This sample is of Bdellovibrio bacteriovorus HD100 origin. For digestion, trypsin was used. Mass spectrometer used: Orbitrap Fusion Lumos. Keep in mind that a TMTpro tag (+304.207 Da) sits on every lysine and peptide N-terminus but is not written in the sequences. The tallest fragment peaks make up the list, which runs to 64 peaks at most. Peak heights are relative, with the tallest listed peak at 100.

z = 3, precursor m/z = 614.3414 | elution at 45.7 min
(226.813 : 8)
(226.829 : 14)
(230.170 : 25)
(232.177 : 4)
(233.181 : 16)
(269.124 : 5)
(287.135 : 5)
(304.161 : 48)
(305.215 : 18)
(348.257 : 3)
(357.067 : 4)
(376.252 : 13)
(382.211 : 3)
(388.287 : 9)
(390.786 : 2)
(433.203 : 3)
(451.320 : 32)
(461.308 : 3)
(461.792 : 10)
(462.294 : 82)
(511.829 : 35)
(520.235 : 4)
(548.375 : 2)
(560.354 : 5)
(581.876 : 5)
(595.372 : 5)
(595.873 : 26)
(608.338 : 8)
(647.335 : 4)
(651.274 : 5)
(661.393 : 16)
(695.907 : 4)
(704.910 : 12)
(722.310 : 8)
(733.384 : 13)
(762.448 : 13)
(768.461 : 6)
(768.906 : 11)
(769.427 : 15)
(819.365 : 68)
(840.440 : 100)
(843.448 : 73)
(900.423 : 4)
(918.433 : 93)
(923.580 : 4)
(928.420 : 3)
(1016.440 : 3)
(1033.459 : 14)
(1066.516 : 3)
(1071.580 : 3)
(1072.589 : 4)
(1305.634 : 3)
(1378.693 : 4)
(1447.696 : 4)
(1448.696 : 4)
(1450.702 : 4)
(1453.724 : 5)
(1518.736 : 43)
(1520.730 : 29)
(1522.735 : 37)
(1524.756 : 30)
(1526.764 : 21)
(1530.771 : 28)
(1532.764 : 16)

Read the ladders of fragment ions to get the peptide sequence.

Precursor m/z 614.3414, charge 3+, neutral mass 1840.002 Da.

In the y series, reading runs from the C-terminus and begins at water plus a proton (19.018):
y2 304.161: +285.143 = a gap, perhaps E + R, or V + W
y3 433.203: +129.042 = E
y4 520.235: +87.032 = S
y5 651.274: +131.039 = M
y6 722.310: +71.036 = A
y7 819.365: +97.055 = P
y8 918.433: +99.068 = V
y9 1033.459: +115.026 = D
From the final y ion to the full peptide (MH+): 807.55 = a gap, perhaps A + K(+304.21), after taking off the terminal +304.21

With a proton (1.007) as the starting point, the b ladder from the N-terminus reads:
b1 376.252: +375.245 = A with the terminal +304.21
b3 923.580: +547.328 = a gap, perhaps D + K(+304.21)

From b 376.252, y 1033.459 and the neutral mass: 432.31 = K(+304.21)

The steps fix AKDVPAMSE{285.143}, where a mass stands for residues that they leave open.

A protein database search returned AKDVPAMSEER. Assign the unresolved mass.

ER weighs 285.144, for the gap of 285.143.
Peptide mass: 1840.001 Da (calculated).

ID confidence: 0.99
Explained peaks: [(918.433, "y8"), (462.294, "b3(2+)"), (819.365, "y7"), (304.161, "y2"), (511.829, "b4(2+)"), (595.873, "b6(2+)"), (305.215, "tag ion"), (661.393, "b7(2+)"), (769.427, "b9(2+)"), (1033.459, "y9"), (376.252, "b1"), (733.384, "y10(2+)"), (704.910, "b8(2+)"), (608.338, "precursor-H2O(3+)"), (722.310, "y6"), (651.274, "y5"), (287.135, "y2-NH3"), (560.354, "b5(2+)"), (695.907, "b8-H2O(2+)"), (900.423, "y8-H2O"), (923.580, "b3"), (520.235, "y4"), (1016.440, "y9-NH3"), (348.257, "a1"), (433.203, "y3")]